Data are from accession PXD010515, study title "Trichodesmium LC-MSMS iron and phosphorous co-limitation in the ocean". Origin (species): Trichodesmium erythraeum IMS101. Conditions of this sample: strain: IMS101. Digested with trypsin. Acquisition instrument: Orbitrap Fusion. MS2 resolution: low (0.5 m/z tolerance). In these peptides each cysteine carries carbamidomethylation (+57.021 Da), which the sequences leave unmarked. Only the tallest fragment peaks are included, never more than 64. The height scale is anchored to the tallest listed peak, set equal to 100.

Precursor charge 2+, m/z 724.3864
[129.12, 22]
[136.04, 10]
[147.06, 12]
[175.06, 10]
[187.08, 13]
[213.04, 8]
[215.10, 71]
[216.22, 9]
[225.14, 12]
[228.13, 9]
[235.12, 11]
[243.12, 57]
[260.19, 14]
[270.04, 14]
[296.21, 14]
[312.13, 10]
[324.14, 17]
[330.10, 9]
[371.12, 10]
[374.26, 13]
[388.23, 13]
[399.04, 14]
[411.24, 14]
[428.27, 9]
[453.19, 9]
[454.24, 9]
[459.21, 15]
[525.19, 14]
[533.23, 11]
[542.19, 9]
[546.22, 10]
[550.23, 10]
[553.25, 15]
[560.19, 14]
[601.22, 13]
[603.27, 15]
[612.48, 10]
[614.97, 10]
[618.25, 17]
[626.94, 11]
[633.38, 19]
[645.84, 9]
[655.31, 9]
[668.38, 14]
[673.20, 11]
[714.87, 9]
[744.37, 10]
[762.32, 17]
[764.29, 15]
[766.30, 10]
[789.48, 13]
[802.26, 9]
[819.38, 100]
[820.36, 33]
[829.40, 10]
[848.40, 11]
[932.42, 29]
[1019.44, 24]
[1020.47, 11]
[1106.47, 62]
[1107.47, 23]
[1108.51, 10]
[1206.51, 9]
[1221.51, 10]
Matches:
* ELVSSLGESSAQIK, probability 99%
Formula: C61H106N16O24
Protein: NADH-quinone oxidoreductase subunit J (Tery_1577, Q115G7)
Neutral mass: 1446.758 Da
Residues whose order the peaks leave open: E1-L2
Peak labels: y8 = 819.38, a2 = 215.10, y11 = 1106.47, b2 = 243.12, y8 isotope = 820.36, y9 = 932.42, y10 = 1019.44, y11 isotope = 1107.47, y1-H2O = 129.12, y6 = 633.38, b3-H2O = 324.14, y7 = 762.32, y4 = 459.21, y12^2+ = 603.27, b7-H2O = 668.38, b4-H2O = 411.24, y2 = 260.19, a6 = 601.22, y3 = 388.23, b2-H2O = 225.14, y1 = 147.06, y10 isotope = 1020.47, y3-NH3 = 371.12, y5 = 546.22